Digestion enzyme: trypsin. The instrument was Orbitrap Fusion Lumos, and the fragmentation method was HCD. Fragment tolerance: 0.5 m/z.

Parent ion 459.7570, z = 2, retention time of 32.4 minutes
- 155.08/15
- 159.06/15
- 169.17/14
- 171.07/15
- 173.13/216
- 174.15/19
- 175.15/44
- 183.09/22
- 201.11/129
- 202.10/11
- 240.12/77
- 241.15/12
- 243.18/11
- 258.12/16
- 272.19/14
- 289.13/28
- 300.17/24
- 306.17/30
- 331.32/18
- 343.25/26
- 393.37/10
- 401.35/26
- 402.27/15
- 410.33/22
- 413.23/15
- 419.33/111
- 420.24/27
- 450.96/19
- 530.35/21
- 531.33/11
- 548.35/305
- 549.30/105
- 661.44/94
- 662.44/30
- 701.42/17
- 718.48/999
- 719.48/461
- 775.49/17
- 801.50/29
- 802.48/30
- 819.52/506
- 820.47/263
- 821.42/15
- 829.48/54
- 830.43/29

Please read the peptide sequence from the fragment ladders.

For precursor m/z 459.7570 and charge 2+: neutral mass 917.499 Da.

y series, read from the C-terminus, starting from water plus a proton (19.018):
y1 175.15: +156.13 = R
y2 306.17: +131.02 = M
y3 419.33: +113.16 = L/I
y4 548.35: +129.02 = E
y5 661.44: +113.09 = L/I
y6 718.48: +57.04 = G
y7 819.52: +101.04 = T
MH+ - last y ion: 98.99 = V

So the match is VTGIELMR, and its mass works out to 917.500 Da. Telling L from I takes more than these masses.

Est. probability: 0.99
Peak identities: y(6) (718.48), y(7) (819.52), y(6) M+1 (719.48), y(4) (548.35), y(7) M+1 (820.47), a(2) (173.13), b(2) (201.11), y(3) (419.33), y(4) M+1 (549.30), y(5) (661.44), b(3)-18 (240.12), y(1) (175.15), y(5) M+1 (662.44), y(2) (306.17), y(7)-17 (802.48), y(7)-18 (801.50), y(2)-17 (289.13), y(3) M+1 (420.24), a(4) (343.25), b(2)-18 (183.09), y(7)^2 (410.33), y(4)-18 (530.35)